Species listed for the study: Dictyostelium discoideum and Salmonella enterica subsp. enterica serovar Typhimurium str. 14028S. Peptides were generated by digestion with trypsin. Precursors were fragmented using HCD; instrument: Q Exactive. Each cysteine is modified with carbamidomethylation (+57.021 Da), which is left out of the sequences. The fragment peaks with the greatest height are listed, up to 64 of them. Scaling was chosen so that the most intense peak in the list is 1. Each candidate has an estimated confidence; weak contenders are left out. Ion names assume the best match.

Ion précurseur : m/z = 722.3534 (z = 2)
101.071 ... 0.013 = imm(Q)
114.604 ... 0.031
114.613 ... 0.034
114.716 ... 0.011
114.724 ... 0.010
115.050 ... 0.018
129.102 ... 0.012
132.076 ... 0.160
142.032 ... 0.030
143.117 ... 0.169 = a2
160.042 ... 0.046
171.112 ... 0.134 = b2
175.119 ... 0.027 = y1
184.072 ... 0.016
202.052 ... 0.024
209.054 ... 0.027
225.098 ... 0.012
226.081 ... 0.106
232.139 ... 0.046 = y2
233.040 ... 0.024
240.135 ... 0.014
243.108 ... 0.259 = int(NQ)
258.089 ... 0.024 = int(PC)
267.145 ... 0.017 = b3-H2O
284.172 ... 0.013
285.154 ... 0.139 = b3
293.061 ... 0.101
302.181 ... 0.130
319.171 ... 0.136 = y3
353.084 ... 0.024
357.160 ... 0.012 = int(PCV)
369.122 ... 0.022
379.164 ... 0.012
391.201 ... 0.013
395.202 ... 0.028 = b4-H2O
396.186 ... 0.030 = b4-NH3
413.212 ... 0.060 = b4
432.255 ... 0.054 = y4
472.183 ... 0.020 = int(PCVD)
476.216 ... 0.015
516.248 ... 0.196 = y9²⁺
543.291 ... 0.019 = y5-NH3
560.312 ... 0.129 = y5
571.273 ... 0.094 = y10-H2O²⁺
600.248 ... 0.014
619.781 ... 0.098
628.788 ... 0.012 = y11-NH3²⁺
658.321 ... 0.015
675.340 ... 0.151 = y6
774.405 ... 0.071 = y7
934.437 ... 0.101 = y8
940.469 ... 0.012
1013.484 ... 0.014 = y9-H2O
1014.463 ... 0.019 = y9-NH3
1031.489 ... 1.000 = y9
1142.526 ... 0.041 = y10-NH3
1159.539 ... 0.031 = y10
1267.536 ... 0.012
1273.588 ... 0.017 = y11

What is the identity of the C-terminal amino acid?
Residue: arginine (R).

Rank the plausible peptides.
  GLNQPCVDQISGR (99%)